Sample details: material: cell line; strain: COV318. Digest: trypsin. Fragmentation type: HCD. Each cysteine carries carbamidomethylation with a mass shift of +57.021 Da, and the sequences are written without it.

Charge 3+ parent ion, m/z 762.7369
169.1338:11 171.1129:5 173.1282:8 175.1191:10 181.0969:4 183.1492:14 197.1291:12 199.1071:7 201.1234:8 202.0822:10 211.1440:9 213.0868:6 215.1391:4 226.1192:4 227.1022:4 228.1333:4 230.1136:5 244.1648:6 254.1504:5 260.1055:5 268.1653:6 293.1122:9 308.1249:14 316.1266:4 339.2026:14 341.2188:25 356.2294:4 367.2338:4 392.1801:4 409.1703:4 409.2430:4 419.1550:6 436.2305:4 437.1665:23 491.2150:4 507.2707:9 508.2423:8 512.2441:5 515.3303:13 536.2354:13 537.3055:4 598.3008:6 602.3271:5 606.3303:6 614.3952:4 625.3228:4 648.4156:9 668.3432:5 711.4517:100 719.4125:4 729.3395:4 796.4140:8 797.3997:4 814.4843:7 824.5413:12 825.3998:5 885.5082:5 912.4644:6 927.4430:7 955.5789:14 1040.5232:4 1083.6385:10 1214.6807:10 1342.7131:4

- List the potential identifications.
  {"SGYEVPTPIQMQMIPVGLLGR": 0.99}

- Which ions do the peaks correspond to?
  int VP-CO = 169.1338, int GL = 171.1129, y1 = 175.1191, int PT-H2O = 181.0969, int PI-CO = 183.1492, int VP = 197.1291, int PT = 199.1071, int PI = 211.1440, int PVG = 254.1504, int QM = 260.1055, int YE = 293.1122, b3 = 308.1249, int PIQ = 339.2026, int GLLG = 341.2188, y7^2 = 356.2294, int IPVG = 367.2338, int YEV = 392.1801, a4 = 409.1703, int PTPI = 409.2430, b4-H2O = 419.1550, b4 = 437.1665, a5 = 508.2423, y5 = 515.3303, b5 = 536.2354, int PTPIQ = 537.3055, int PIQMQ = 598.3008, y6 = 614.3952, int PTPIQM = 668.3432, y7 = 711.4517, int PIQMQM = 729.3395, y8 = 824.5413, y9 = 955.5789, y10 = 1083.6385, y11 = 1214.6807

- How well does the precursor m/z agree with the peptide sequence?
  The deviation from the calculated m/z of 762.7377 is -1.0 ppm.